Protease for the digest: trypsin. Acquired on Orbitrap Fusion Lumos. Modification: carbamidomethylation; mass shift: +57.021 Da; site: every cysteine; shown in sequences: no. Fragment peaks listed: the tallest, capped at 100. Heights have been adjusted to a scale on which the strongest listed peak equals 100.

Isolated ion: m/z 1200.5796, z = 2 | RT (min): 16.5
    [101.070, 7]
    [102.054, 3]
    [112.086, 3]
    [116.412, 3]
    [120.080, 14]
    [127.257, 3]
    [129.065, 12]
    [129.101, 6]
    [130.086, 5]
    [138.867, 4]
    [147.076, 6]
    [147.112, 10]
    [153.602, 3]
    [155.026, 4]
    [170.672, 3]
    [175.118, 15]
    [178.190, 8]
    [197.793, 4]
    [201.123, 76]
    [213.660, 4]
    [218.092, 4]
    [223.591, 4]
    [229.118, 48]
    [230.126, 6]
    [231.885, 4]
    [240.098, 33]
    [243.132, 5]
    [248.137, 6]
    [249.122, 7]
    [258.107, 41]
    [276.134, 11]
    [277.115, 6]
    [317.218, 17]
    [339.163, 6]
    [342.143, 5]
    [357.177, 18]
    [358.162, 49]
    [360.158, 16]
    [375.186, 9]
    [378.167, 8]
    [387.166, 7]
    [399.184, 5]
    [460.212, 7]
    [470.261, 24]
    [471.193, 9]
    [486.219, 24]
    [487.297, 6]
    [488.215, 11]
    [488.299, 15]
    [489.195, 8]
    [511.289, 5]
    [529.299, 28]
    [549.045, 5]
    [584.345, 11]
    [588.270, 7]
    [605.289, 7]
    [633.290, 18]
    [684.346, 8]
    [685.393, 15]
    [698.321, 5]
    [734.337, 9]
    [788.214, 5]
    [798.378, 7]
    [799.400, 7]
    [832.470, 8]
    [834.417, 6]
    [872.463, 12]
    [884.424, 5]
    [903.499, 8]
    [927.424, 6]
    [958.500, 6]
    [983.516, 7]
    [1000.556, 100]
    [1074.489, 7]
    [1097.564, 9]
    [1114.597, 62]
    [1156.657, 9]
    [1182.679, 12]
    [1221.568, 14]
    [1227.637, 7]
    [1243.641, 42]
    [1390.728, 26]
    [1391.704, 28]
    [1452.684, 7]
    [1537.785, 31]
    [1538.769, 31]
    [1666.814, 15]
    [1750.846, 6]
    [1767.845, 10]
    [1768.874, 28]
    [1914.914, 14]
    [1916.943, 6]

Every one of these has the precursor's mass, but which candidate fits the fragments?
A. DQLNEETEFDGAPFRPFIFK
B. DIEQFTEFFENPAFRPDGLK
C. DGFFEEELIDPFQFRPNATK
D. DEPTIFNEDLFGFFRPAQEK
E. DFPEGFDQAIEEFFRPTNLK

Answer: B
The number of matched b and y ions is 2 for A, 20 for B, 1 for C, 1 for D and 3 for E.

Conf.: 0.99
Explained peaks:
mz,ion
101.07,immonium Q
102.05,immonium E
112.09,immonium R-NH3
120.08,immonium F
129.10,y1-H2O
130.09,y1-NH3
147.11,y1
201.12,a2
229.12,b2
240.10,internal EQ-H2O
243.13,internal IE
248.14,internal QF-CO
249.12,internal FT
258.11,internal EQ
276.13,internal QF
277.12,internal EF
317.22,y3
358.16,b3
378.17,internal FTE
486.22,b4
488.22,internal FENP
511.29,y5-H2O
529.30,y5
605.29,a5
633.29,b5
684.35,internal PAFRPD
685.39,y6
734.34,b6
832.47,y7
884.42,y15++
903.50,y8
927.42,b15-H2O++
983.52,y9-NH3
1000.56,y9
1097.56,y10-NH3
1114.60,y10
1243.64,y11
1390.73,y12
1537.79,y13
1666.81,y14
1750.85,y15-NH3
1767.85,y15
1914.91,y16